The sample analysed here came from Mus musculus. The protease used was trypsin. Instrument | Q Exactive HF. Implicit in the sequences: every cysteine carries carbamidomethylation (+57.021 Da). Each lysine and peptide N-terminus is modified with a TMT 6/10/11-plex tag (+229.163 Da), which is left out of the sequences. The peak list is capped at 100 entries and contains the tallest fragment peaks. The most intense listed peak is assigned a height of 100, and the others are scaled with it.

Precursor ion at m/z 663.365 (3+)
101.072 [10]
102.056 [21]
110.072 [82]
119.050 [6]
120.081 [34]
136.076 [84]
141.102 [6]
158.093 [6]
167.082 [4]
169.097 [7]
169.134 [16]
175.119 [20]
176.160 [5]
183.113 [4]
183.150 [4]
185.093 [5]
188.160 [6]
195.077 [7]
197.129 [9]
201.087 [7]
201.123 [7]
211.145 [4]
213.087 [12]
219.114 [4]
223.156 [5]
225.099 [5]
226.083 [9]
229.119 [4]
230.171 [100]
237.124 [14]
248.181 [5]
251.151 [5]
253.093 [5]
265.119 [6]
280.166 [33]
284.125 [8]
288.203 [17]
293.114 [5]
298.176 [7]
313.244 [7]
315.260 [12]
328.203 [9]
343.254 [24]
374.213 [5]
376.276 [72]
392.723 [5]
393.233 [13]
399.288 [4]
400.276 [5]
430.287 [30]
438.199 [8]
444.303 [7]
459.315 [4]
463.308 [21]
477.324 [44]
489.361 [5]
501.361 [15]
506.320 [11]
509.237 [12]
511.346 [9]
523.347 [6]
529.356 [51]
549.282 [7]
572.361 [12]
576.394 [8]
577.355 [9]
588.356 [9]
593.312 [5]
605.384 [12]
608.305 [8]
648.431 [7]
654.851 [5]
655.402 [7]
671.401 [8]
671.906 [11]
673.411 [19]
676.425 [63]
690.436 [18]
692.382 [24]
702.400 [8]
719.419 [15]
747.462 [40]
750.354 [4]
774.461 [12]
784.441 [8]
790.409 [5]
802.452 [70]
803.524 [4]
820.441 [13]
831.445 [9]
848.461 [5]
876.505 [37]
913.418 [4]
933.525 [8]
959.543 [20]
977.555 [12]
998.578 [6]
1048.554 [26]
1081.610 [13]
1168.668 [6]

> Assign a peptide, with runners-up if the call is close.
LSVFAETYENQTK
Assignment confidence: very high, 99%

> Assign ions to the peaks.
- imm(Q), 101.072
- imm(E), 102.056
- imm(F), 120.081
- imm(Y), 136.076
- tag ion, 230.171
- a1, 315.260
- b1, 343.254
- y1, 376.276
- b2, 430.287
- y2-H2O, 459.315
- y2, 477.324
- a3, 501.361
- b3-H2O, 511.346
- b3, 529.356
- y12 3+, 549.282
- y3-NH3, 588.356
- y3, 605.384
- a4, 648.431
- b4, 676.425
- y4-NH3, 702.400
- y4, 719.419
- b5, 747.462
- y5-NH3, 831.445
- y5, 848.461
- b6, 876.505
- b7-H2O, 959.543
- b7, 977.555
Probable second peptide in the scan: YIADQLDHLNISK/3 at m/z 663.38, with y2 463.308, b2 506.320, y3 576.394, b3 577.355, y4 690.436, b4 692.382, y5 803.524, b5 820.441, b6 933.525, b7 1048.554